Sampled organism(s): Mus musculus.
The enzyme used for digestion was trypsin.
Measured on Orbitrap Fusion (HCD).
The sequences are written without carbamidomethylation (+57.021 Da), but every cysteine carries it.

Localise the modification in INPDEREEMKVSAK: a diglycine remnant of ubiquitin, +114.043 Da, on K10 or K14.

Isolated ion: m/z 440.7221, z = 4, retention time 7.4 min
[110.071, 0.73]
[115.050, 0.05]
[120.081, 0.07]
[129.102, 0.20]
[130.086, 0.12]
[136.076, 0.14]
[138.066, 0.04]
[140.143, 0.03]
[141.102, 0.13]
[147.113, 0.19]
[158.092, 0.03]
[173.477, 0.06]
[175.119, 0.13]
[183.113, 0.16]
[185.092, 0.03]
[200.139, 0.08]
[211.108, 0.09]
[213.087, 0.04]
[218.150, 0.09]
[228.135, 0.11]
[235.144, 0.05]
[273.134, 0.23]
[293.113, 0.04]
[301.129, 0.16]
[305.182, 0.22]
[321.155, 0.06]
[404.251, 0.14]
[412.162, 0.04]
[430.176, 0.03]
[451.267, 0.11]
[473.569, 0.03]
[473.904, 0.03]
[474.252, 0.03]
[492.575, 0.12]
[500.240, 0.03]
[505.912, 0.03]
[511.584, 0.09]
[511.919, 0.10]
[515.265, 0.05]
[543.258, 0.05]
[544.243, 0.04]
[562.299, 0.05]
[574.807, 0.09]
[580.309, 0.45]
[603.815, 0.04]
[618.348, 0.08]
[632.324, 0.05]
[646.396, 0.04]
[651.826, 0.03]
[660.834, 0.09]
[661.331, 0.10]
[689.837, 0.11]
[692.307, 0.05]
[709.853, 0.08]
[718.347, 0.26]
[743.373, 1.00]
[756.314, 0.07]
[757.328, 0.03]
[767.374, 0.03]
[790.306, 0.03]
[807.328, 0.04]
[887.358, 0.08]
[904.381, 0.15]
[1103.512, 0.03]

ion(s): y1 at 147.113, y3 at 305.182 and y4 at 404.251 | fits: K10 | does not fit: K14. So it is K10: INPDEREEMK[GG]VSAK.

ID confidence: very high, 99%
Fragment ions:
129.10  y1-H2O
130.09  y1-NH3
147.11  y1
200.14  a2
211.11  b2-NH3
218.15  y2
228.14  b2
305.18  y3
404.25  y4
511.58  y12+++
511.92  y12+++ 13C
651.83  y10-H2O++
660.83  y10++
661.33  y10++ 13C
718.35  y11++
756.31  int(PDEREE)